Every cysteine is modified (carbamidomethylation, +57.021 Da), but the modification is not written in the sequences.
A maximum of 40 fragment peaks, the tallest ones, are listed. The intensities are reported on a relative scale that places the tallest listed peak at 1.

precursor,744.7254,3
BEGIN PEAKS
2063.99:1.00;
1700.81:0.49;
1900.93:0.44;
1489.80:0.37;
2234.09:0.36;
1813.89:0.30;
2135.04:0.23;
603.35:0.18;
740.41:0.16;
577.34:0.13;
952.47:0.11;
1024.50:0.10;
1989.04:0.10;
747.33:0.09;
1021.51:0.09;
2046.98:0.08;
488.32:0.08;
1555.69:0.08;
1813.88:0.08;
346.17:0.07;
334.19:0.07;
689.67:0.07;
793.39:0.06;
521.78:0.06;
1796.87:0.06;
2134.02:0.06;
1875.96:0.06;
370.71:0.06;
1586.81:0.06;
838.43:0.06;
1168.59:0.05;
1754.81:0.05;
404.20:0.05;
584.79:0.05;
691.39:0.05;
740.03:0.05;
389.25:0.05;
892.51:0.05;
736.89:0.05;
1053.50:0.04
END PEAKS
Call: MLINQHTLLFGGDTNPVHPK (probable, 90%)
Modified residues: none | Monoisotopic mass: 2231.1521 Da | Intensity explained: 7% | Cleavages seen: 5 of 19 | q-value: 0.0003 | Protein match: [Pyruvate dehydrogenase (acetyl-transferring)] kinase isozyme 3, mitochondrial (PDK3, Q15120) | Taxon: Homo sapiens | Neutral mass: 2231.154 Da
Matched peaks:
577.34,y5
1021.51,y10
838.43,b7
1168.59,y11
584.79,y11^2+
691.39,y6

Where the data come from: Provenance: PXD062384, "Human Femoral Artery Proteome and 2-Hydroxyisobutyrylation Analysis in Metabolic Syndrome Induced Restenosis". The specimen is from Homo sapiens. Peptides were generated by digestion with trypsin. MS used: timsTOF Pro. These are deconvoluted peaks, so an ion of higher charge, the precursor included, can appear at its 1+ m/z.